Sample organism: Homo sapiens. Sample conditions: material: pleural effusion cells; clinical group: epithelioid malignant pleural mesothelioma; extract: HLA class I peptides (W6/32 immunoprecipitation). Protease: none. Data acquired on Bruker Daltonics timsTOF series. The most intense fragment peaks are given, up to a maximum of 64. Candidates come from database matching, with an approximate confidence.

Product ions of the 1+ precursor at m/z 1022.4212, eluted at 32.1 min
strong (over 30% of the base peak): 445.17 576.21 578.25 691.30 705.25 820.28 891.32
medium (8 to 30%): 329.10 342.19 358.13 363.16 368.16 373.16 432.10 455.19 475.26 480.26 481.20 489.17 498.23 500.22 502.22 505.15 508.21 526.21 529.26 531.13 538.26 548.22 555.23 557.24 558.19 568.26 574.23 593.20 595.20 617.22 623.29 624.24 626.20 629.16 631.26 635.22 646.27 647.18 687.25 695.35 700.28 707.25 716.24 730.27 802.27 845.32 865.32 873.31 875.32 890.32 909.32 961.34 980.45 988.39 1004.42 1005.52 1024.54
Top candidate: SPMEMEDAL 90%
PTMs: none; Mass error: +4.2 ppm; Share of listed intensity explained: 48%; Cleavages seen: 5 of 8; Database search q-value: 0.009; Source protein: Zinc finger protein 217 (ZNF217, O75362); Location: 30-38; Observed mass: 1021.414 Da
Peak identities: 578.25 is y5 | 445.17 is b4 | 576.21 is b5 | 705.25 is b6 | 820.28 is b7 | 891.32 is b8 | 558.19 is b5-H2O | 687.25 is b6-H2O | 802.27 is b7-H2O | 873.31 is b8-H2O | 548.22 is a5 | 1004.42 is p-H2O | 489.17 is PMEM internal | 505.15 is EMED internal